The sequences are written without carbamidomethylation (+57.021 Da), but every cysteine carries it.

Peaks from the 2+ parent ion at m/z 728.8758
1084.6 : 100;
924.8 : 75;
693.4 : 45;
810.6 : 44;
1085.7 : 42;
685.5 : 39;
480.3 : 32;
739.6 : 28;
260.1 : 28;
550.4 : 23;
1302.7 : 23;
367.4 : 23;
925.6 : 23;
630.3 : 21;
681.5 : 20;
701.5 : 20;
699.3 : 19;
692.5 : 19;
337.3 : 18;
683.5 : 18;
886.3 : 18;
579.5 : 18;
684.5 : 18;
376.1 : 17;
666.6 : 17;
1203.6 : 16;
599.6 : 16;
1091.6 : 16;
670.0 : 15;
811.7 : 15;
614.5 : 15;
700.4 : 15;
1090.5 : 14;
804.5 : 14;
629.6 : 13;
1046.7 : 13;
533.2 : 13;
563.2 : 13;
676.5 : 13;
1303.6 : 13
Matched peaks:
367.4 → y3 +LVK(+8.01)
480.3 → y4 +L
579.5 → y5 +V
739.6 → y6 +C
810.6 → y7 +A
924.8 → y8 +N
1084.6 → y9 +C
599.6 → y10^2+ +I
685.5 → y12^2+ +GD
260.1 → b3 +SGD
533.2 → b5 +IC
1090.5 → b10
1203.6 → b11 +L
1302.7 → b12 +V
630.3 → b6-NH3
811.7 → y7 M+1
925.6 → y8 M+1
1085.7 → y9 M+1
1303.6 → b12 M+1
Ranking: {"SGDICNACVLLVK(+8.01)": 0.99}
Mods: a heavy SILAC label on K13 | Elemental formula: C54[13C]6H105N15[15N]2O20S2 | Theoretical neutral mass: 1455.7305 Da | Mass error: +4.5 ppm | Matched intensity: 61% | Neutral mass: 1455.737 Da | Order taken from the database: G2-D3

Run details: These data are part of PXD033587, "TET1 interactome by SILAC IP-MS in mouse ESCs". Source organism: Mus musculus. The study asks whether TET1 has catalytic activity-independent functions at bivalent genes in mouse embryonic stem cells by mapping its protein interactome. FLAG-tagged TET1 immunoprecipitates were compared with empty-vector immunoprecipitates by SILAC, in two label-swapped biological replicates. The sample: material: embryonic stem cells; silac mix: empty vector IP (light) vs Tet1 FLAG IP (heavy). Digestion of the proteins employed trypsin. Acquired on LTQ Orbitrap Velos with CID. Fragment m/z values are accurate only to about 0.5.